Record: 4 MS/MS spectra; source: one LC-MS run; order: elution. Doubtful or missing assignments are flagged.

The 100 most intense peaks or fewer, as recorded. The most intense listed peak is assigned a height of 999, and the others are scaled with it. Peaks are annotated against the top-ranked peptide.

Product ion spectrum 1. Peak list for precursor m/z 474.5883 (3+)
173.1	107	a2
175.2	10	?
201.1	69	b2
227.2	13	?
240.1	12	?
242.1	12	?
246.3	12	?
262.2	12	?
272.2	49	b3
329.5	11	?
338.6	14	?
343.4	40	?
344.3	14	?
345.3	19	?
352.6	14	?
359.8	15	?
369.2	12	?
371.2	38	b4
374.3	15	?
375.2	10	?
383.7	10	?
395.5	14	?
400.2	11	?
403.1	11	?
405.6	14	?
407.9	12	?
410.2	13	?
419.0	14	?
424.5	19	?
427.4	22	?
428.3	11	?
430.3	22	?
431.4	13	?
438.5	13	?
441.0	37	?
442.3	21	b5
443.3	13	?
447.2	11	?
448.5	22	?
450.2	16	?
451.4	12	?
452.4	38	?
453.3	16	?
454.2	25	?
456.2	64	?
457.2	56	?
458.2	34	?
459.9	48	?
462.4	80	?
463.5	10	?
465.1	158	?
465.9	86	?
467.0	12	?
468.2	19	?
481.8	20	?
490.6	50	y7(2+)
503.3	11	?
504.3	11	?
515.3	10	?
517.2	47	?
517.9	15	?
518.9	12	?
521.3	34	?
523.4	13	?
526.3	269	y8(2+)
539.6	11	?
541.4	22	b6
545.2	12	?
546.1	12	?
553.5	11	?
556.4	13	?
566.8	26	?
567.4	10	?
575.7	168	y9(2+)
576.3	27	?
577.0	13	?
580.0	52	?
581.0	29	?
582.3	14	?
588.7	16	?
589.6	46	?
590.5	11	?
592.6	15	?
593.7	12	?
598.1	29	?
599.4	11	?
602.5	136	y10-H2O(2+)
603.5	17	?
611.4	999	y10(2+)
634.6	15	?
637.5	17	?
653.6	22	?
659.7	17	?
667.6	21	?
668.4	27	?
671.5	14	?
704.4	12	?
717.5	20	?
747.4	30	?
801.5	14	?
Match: SLAVAVYN(+0.98)HYKR
Conf.: fairly high
Molecular formula: C65H100N18O18; Calculated mass: 1420.7463 Da; Bonds covered: 5 of 11; Source protein: ATP-dependent Clp protease ATP-binding subunit ClpX (clpX, A6QHK8)

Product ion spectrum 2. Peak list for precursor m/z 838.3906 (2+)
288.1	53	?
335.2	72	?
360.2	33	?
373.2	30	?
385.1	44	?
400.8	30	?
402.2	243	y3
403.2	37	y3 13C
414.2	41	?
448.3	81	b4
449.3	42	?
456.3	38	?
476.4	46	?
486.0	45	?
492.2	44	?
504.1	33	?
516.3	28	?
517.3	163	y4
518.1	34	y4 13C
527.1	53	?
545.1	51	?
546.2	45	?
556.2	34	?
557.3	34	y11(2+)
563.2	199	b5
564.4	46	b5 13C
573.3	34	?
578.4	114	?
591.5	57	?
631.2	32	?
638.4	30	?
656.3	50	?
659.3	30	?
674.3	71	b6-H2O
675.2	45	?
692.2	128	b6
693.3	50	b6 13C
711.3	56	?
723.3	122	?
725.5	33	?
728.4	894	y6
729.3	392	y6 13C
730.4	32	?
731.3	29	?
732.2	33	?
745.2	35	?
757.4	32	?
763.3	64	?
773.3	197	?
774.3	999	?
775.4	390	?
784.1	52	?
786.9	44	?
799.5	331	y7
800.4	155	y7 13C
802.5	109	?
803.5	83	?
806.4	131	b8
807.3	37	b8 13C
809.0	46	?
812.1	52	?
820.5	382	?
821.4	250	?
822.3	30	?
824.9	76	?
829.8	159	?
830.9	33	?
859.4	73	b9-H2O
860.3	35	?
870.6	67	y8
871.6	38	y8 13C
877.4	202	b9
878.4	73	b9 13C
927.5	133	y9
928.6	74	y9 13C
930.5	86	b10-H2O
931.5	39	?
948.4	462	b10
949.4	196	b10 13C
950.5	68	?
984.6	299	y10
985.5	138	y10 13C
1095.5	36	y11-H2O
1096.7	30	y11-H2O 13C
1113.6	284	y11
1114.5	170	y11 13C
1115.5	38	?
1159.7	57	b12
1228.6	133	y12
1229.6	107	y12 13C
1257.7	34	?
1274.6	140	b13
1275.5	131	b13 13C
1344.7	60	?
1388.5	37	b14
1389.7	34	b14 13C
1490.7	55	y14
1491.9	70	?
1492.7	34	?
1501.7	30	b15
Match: GKFDDEGGAAPNN(+0.98)NLR
Conf.: fairly high
Molecular formula: C69H106N22O27; Calculated mass: 1674.7598 Da; Bonds covered: 12 of 15; Source protein: Uncharacterized protein (NWMN_1645, A0A0H3K8U0)

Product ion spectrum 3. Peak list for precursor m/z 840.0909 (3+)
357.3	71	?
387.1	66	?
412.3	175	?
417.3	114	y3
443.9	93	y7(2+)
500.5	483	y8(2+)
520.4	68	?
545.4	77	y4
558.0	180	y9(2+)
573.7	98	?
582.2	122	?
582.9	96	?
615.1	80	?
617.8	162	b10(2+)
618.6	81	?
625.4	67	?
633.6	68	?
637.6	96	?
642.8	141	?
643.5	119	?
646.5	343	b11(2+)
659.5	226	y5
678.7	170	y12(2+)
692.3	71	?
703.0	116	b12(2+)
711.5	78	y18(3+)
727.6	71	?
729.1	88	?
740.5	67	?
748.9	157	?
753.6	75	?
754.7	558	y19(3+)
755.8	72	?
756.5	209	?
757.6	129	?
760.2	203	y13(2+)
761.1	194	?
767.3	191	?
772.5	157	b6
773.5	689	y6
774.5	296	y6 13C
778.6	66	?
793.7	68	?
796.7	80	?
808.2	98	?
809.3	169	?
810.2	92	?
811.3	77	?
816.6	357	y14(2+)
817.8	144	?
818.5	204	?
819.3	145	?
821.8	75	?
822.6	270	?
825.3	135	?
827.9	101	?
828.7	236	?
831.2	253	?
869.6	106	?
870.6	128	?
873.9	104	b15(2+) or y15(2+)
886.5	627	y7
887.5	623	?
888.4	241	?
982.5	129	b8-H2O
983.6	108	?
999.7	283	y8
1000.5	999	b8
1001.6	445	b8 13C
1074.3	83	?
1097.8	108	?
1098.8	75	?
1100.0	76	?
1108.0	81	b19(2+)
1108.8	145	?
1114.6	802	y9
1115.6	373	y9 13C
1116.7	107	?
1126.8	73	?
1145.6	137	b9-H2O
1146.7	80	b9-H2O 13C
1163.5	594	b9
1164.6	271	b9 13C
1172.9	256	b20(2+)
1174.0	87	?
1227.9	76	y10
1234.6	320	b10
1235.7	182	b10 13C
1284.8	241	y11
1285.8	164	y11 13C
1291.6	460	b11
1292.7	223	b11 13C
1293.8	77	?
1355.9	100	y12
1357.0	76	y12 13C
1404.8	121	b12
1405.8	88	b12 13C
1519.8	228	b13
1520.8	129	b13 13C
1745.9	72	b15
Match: (+57.02)-AEERNDDLYAGIDLINNKLER
Conf.: low
Alternative assignments: AEERND(+57.02)DLYAGIDLINNKLER - very low; AEE(+57.02)RNDDLYAGIDLINNKLER - very low; AE(+57.02)ERNDDLYAGIDLINNKLER - very low
Too few site-determining ions to place the modification firmly.

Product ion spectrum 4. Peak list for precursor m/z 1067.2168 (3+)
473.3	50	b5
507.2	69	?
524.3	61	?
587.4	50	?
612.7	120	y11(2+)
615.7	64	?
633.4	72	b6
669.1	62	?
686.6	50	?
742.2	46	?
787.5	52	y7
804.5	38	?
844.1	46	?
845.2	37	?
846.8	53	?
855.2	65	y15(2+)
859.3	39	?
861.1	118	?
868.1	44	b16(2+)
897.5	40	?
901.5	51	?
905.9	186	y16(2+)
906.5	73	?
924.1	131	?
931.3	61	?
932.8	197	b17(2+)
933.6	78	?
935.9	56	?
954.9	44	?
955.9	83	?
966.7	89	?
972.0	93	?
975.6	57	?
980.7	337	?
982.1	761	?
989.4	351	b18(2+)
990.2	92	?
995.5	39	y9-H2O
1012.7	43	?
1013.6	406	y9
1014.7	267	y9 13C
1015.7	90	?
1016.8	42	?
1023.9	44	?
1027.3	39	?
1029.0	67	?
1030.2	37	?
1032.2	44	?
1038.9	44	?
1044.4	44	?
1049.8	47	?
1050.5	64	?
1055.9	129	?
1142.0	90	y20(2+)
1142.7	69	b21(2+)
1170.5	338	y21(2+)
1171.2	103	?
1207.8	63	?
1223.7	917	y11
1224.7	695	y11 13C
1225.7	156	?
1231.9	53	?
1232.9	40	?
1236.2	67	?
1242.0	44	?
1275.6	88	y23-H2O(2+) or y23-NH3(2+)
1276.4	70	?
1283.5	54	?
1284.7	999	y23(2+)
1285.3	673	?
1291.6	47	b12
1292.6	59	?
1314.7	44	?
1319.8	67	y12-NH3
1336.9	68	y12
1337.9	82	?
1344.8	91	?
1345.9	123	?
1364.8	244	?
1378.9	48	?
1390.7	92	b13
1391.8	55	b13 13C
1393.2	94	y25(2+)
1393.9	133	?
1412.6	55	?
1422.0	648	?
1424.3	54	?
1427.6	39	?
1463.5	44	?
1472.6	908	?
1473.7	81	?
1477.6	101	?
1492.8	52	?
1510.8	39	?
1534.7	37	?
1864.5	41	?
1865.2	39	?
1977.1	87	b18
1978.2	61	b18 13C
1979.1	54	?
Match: (+57.02)-SLTGGC(+57.02)PMGPYIVTKDELPLPENVNIVTK
Conf.: low

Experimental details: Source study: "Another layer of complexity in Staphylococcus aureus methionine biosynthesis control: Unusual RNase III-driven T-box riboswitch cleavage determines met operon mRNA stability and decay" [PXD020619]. Sampled organism(s): Staphylococcus aureus subsp. aureus str. Newman. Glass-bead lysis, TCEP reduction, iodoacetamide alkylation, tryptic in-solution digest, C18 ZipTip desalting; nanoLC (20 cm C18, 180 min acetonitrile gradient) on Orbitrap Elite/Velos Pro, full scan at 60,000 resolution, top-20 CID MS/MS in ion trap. The enzyme used for digestion was trypsin. Fragmentation was carried out by CID. Fragment tolerance: 0.5 m/z.